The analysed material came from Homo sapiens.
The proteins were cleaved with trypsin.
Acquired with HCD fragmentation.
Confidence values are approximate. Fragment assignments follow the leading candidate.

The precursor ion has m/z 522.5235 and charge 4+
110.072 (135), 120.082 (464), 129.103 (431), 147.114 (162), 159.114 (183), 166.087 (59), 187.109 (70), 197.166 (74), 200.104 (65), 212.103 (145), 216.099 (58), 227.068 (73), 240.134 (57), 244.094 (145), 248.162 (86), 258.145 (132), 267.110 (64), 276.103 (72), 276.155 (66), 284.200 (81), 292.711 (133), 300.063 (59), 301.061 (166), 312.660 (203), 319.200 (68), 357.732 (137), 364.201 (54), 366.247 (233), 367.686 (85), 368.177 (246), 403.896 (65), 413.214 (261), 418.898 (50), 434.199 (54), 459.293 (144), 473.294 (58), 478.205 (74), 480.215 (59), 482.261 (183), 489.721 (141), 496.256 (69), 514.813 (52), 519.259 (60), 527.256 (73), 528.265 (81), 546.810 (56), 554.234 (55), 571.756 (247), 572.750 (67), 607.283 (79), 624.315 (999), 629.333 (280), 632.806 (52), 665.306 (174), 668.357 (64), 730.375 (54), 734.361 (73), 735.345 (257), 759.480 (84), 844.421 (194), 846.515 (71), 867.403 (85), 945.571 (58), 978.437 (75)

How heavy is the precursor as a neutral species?
2086.065 Da, calculated as (m/z − 1.00728) × 4.

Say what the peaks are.
147.11 is y1 +K | 276.16 is y2 +E | 413.21 is y3 +H | 527.26 is y4 +N | 624.32 is y5 +P | 312.66 is y5^2 | 867.40 is y7 +DQ | 434.20 is y7^2 | 571.76 is y9^2 +M[Oxidation]Q | 759.48 is b6 | 846.52 is b7 +S | 945.57 is b8 +V | 473.29 is b8^2 | 546.81 is b9^2 +M[Oxidation] | 668.36 is b11^2 +QD | 129.10 is y1-H2O | 258.15 is y2-H2O | 607.28 is y5-NH3 | 734.36 is y6-H2O | 735.35 is y6-NH3 | 367.69 is y6-H2O^2 | 368.18 is y6-NH3^2 | 978.44 is y8-NH3 | 489.72 is y8-NH3^2 | 159.11 is internal-SV-CO | 187.11 is internal-SV | 212.10 is internal-PN | 216.10 is internal-QD-CO | 244.09 is internal-QD | 267.11 is internal-HE | 276.10 is internal-M[Oxidation]Q | 478.21 is internal-PNHE | 110.07 is H immonium | 120.08 is F immonium

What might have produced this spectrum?
1. KIKELFSVM[Oxidation]QDQPNHEK (confident, 99%)

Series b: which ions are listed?
b6, b7, b8, b9 and b11.

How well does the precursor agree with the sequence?
The deviation from the calculated m/z of 522.5202 is +6.3 ppm.

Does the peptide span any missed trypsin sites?
2, located after K1 and K3.

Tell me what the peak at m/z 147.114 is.
m/z: 147.114 | Ion: y1 | Description: the last residue (K), charge 1+